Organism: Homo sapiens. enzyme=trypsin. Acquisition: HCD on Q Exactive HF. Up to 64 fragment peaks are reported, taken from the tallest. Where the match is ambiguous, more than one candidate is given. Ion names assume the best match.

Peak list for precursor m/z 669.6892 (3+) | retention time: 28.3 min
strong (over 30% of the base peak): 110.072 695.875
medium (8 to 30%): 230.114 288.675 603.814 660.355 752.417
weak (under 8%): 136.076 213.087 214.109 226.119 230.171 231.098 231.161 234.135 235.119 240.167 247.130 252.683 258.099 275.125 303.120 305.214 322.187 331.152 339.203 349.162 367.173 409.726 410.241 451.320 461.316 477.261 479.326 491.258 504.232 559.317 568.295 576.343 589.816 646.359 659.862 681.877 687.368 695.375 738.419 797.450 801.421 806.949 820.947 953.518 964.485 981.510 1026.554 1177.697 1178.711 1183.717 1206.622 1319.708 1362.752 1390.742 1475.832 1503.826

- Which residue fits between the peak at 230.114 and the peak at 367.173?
  Gap: 137.059 | Match: histidine (H) | Residue mass: 137.059

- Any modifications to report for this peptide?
  Yes, list a TMTpro tag on the N-terminus.

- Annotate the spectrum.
  imm. H (110.07) | imm. Y (136.08) | y2-NH3+ (213.09) | int PGA (226.12) | y2+ (230.11) | b1++ (231.16) | int HP (235.12) | int HH-CO (247.13) | int HH (275.13) | b2++ (288.68) | whole tag (305.21) | int AIH (322.19) | int PGAI (339.20) | y3-H2O+ (349.16) | y3+ (367.17) | b4++ (409.73) | int PGAIA (410.24) | b1+ (461.32) | b5++ (491.26) | y4+ (504.23) | b2-NH3+ (559.32) | b7++ (568.30) | b2+ (576.34) | b8++ (603.81) | b9++ (660.36) | b10++ (695.88) | b11++ (752.42) | b12++ (820.95) | a5+ (953.52) | b5-NH3+ (964.49) | b5+ (981.51) | y10+ (1026.55) | b8+ (1206.62) | b9+ (1319.71) | a10+ (1362.75) | b10+ (1390.74) | a11+ (1475.83) | b11+ (1503.83)

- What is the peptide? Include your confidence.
  (tmtpro)-RDQNYPGAIAIHHPN, confident, 99%